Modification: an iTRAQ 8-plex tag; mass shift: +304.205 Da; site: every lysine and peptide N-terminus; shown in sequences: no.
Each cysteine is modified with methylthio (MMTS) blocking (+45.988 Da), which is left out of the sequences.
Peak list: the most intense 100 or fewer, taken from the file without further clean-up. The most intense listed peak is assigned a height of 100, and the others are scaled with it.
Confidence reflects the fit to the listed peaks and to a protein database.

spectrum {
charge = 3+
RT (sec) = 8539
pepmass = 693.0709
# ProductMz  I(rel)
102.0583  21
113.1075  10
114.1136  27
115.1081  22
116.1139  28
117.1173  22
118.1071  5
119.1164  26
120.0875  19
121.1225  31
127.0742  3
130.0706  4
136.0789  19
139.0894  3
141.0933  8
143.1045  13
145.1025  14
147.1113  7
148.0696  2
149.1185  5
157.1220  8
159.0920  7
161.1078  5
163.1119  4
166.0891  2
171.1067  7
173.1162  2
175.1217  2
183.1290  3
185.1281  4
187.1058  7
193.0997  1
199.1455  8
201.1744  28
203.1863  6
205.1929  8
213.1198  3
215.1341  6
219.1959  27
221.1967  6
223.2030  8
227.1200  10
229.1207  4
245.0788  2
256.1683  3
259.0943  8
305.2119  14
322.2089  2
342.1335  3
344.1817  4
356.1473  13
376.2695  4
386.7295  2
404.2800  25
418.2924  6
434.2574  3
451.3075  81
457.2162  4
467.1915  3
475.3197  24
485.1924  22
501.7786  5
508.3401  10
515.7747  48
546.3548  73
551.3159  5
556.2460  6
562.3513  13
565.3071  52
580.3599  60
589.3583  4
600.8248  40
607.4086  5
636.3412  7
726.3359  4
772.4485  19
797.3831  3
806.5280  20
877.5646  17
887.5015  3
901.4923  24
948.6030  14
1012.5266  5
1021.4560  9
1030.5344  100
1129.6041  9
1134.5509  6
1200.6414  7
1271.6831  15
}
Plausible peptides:
1. VAAPEEEVAALLEK 99%
Error: -0.9 ppm | Share of listed intensity explained: 49% | Bond coverage: 10 of 13 | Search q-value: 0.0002 | Stretches of unproven order: P4-E5, E13-K14
Peak annotations: 580.36 y2 +EK; 806.53 y4 +LL; 877.56 y5 +A; 948.60 y6 +A; 404.28 b1 +V; 475.32 b2 +A; 546.35 b3 +A; 772.45 b5 +PE; 901.49 b6 +E; 1030.53 b7 +E; 1129.60 b8 +V; 1200.64 b9 +A; 1271.68 b10 +A; 562.35 y2-H2O; 1012.53 b7-H2O; 356.15 int PEE; 305.21 cleaved tag; 113.11 reporter; 114.11 reporter; 115.11 reporter; 116.11 reporter; 117.12 reporter; 118.11 reporter; 119.12 reporter; 121.12 reporter

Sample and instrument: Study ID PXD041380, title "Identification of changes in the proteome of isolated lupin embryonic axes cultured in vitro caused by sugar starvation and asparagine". The study's record names Lupinus albus and Lupinus mutabilis. Protein cleavage by trypsin. Which instrument? Q Exactive.